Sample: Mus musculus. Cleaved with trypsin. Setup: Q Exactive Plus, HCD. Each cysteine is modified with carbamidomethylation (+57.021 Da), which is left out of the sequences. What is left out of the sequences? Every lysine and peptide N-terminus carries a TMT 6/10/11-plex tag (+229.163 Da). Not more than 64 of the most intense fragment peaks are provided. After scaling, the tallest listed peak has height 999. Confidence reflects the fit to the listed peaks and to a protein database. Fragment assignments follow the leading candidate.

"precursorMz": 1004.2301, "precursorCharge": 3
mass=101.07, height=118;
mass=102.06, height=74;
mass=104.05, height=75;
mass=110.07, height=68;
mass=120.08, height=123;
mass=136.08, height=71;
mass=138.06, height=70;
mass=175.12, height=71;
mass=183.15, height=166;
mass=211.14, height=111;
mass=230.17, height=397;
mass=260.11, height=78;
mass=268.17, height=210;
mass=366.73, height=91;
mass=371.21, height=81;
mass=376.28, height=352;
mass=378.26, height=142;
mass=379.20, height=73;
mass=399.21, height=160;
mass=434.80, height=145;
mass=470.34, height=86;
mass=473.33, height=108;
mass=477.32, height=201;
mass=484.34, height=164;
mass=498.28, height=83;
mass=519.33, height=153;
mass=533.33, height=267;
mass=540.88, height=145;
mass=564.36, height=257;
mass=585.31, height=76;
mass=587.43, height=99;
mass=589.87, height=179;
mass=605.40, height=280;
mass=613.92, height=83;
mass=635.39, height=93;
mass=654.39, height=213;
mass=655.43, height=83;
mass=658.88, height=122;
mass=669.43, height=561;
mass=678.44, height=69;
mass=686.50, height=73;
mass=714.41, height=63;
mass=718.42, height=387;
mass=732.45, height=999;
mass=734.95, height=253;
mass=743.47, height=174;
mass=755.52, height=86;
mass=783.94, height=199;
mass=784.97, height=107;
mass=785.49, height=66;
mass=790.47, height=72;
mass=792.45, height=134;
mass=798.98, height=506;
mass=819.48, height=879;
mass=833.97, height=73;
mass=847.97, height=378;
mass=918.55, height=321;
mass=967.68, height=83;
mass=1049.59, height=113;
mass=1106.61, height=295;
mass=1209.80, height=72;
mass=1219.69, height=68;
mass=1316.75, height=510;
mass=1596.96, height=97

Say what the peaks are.
y1 +K	376.28
y2 +T	477.32
y3 +S	564.36
y4 +A	635.39
y5 +P	732.45
y5^2	366.73
y6 +S	819.48
y7 +V	918.55
y8 +M	1049.59
y9 +G	1106.61
y10 +L	1219.69
y11 +P	1316.75
y11^2	658.88
b1 +K	587.43
b2 +V	686.50
b5^2 +S(+79.97)LV	533.33
b6^2 +L	589.87
b7^2 +E	654.39
b8^2 +Q	718.42
b9^2 +M	783.94
b10^2 +Q	847.97
b3-H3PO4	755.52
b3-H3PO4^2	378.26
b4-H3PO4^2	434.80
b5-H3PO4^2	484.34
b6-H3PO4^2	540.88
b7-H3PO4	1209.80
b7-H3PO4^2	605.40
b8-H3PO4^2	669.43
b9-H3PO4^2	734.95
b10-H3PO4	1596.96
b10-H3PO4^2	798.98
int. PL-CO	183.15
int. PL	211.14
int. QM	260.11
int. PLG	268.17
int. PLGM	399.21
int. PLGMV	498.28
int. PLGMVS	585.31
immonium Q	101.07
immonium E	102.06
immonium M	104.05
intact tag	230.17

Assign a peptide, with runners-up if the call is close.
#1 KVS(+79.97)LVLEQMQPLGMVSPASTK (firm)

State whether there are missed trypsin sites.
After K1; 1 in total.

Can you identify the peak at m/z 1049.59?
The signal at m/z 1049.59 is annotated y8: the last 8 residues (MVSPASTK), charge 1+.

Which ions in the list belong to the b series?
b1, b2, b5, b6, b7, b8, b9 and b10.

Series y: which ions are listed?
y1, y2, y3, y4, y5, y6, y7, y8, y9, y10 and y11.